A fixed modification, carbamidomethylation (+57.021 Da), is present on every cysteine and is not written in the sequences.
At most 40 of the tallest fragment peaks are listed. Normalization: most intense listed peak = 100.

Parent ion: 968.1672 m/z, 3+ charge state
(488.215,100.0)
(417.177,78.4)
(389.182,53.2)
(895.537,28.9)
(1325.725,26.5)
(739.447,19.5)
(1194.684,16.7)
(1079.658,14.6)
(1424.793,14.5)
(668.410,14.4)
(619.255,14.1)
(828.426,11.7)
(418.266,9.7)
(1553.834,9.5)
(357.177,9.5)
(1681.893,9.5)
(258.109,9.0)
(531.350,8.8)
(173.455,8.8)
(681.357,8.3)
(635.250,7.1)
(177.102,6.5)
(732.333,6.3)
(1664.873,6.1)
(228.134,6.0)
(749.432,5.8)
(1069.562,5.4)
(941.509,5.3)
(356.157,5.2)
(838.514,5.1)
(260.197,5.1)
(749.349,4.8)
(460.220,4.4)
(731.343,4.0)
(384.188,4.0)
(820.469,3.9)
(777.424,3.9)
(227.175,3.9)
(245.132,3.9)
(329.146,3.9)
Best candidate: QTGFAMLATNSVQEVMDLAGVAHLSALK, highly likely
Modified residues: none
Molecular formula: C126H208N34O40S2
Calculated monoisotopic mass: 2901.4728 Da
Mass error: +2.4 ppm
Share of listed intensity explained: 74%
Cleavages seen: 13 of 27
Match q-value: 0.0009
Residues the ladder does not order: Q1-V12, L18-A19, S25-A26, L27-K28
Peak labels: {"int. VQ": 228.134, "int. ML": 245.132, "int. QE": 258.109, "y2": 260.197, "int. VQE": 357.177, "b4-NH3": 417.177, "y4": 418.266, "b5-NH3": 488.215, "y5": 531.350, "b6-NH3": 619.255, "y6": 668.410, "b7-NH3": 732.333, "y7": 739.447, "y15^2": 777.424, "y8": 838.514, "y9": 895.537, "y11": 1079.658, "y12": 1194.684, "y13": 1325.725, "y14": 1424.793, "y15": 1553.834, "y16-NH3": 1664.873, "y16": 1681.893}

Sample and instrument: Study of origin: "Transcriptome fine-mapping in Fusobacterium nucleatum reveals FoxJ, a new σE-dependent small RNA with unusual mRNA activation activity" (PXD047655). Organism: Fusobacterium nucleatum subsp. nucleatum ATCC 23726. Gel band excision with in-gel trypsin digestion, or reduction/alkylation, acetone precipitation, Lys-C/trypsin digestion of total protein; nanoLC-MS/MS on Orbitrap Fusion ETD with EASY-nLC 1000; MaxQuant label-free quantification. The sample: strain: ATCC 23726; material: cells; genome: NZ_CP028109.1. Proteolysis: trypsin. The measurements used Orbitrap Fusion as the mass spectrometer and HCD for fragmentation.